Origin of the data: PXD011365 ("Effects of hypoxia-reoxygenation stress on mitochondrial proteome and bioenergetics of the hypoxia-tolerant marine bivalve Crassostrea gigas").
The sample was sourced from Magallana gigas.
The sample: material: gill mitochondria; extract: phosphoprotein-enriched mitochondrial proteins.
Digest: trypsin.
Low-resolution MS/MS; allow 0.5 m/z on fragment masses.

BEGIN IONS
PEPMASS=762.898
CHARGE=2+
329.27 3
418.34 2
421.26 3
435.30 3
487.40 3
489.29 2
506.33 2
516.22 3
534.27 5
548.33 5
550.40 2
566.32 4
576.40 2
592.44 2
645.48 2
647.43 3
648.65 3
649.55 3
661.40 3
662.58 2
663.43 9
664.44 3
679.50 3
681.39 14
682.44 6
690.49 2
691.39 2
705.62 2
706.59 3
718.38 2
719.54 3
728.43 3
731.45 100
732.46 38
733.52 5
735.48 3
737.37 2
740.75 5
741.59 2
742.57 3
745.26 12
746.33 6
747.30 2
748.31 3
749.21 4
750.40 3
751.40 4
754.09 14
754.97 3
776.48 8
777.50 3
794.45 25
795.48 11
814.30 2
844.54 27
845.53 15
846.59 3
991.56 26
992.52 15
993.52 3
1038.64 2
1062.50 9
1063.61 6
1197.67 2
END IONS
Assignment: LDSFAFLPFSAGPR
Estimated confidence: very high, 99%
Not ruled out: none close
Molecular formula: C73H105N17O19 | Calculated monoisotopic mass: 1523.7773 Da | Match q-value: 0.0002 | Precursor neutral mass: 1523.781 Da | Order taken from the database: L1-F4, P8-F9, S10-A11, G12-R14
Assignments:
| m/z | ion |
|---|---|
| 731.45 | y7 |
| 732.46 | y7 13C |
| 844.54 | y8 |
| 991.56 | y9 |
| 794.45 | b7 |
| 992.52 | y9 13C |
| 845.53 | y8 13C |
| 754.09 | parent-H2O++ |
| 681.39 | b6 |
| 795.48 | b7 13C |
| 663.43 | b6-H2O |
| 1062.50 | y10 |
| 776.48 | b7-H2O |
| 1063.61 | y10 13C |
| 682.44 | b6 13C |
| 534.27 | b5 |
| 435.30 | a4 |
| 777.50 | b7-H2O 13C |
| 664.44 | b6-H2O 13C |
| 329.27 | y3 |
| 516.22 | b5-H2O |
| 506.33 | a5 |
| 1038.64 | b9 |